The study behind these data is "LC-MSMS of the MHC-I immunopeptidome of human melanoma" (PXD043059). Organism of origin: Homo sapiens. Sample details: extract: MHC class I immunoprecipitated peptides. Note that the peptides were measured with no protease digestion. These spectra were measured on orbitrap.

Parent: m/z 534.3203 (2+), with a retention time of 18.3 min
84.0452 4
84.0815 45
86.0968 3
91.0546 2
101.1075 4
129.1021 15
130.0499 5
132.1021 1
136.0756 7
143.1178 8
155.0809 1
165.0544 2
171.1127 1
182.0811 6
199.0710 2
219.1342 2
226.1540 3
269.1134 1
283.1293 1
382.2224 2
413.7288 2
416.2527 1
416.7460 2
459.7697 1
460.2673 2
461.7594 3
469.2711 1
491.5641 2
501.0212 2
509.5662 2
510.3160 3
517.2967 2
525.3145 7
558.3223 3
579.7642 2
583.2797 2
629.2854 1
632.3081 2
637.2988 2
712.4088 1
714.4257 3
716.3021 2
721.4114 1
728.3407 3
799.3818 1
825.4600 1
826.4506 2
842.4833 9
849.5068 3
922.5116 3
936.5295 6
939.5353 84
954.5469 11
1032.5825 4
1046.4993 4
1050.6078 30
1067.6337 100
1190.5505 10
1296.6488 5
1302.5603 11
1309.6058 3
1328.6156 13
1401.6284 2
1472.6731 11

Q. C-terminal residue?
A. Leucine or isoleucine, written L/I.

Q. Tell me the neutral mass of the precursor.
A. The expression (m/z − 1.00728) × 2 evaluates to 1066.626 Da.

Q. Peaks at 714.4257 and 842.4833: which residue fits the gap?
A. The step is 128.0576; glutamine (Q) has residue mass 128.0586 and matches it.

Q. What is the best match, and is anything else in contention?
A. KPQRPKNSL 99%

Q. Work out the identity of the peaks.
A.
1067.6337: precursor
939.5353: y8
84.0815: imm K-NH3
842.4833: y7
525.3145: precursor-H2O++
936.5295: b8
101.1075: a1
84.0452: imm Q-NH3
558.3223: y5
510.3160: b4
922.5116: y8-NH3
226.1540: b2
849.5068: b7
86.0968: imm L/I
714.4257: y6
461.7594: y8-NH3++
382.2224: int(PQR)
416.7460: b7-NH3++
219.1342: y2
825.4600: y7-NH3
721.4114: int(PQRPKN)
416.2527: b7-H2O++
132.1021: y1
459.7697: b8-H2O++

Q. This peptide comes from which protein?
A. Exocyst complex component 4 (EXOC4, Q96A65), residues 433 to 441.

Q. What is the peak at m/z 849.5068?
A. That peak, m/z 849.5068, is b7: the first 7 residues (KPQRPKN), charge 1+.